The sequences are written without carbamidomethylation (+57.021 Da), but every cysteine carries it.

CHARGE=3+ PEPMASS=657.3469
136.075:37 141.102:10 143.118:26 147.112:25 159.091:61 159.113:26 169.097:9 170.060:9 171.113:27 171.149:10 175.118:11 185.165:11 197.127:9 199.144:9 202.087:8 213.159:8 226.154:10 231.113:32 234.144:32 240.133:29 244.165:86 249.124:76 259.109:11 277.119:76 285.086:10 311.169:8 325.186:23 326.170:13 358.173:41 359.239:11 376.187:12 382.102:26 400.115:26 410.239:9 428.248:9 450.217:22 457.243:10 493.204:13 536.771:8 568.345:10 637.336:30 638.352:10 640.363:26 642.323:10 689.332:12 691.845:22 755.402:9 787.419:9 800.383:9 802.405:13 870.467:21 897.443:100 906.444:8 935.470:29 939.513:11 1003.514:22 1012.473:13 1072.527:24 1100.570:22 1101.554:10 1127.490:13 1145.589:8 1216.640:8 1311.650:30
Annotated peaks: 147.112 y1 +K, 234.144 y2 +S, 450.217 y4 +SE, 935.470 y9, 1072.527 y10 +H, 536.771 y10^2+, 1311.650 y13 +PAA, 691.845 y14^2+ +A, 277.119 b2 +EF, 376.187 b3 +V, 259.109 b2-H2O, 358.173 b3-H2O, 457.243 b4-H2O, 249.124 a2, 240.133 int. APA, 311.169 int. APAA
Interpretation: EFVVIAPAAHSDAVLSESK
Match confidence: 0.99
Error: +1.6 ppm; Intensity explained: 33%; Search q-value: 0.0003; Organism: Mus musculus; Observed mass: 1969.019 Da; Residues whose order the peaks leave open: E1-F2, V4-I5, P7-A9, S11-L15, S16-E17

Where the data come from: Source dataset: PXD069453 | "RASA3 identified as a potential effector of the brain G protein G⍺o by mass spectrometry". Taxon: Mus musculus. Sample conditions: material: whole brain lysate immunoprecipitate; treatment: control IgG IP; extract: gel plug in-gel tryptic digest. Protease for the digest: trypsin. What were the spectra measured on? Q Exactive Plus.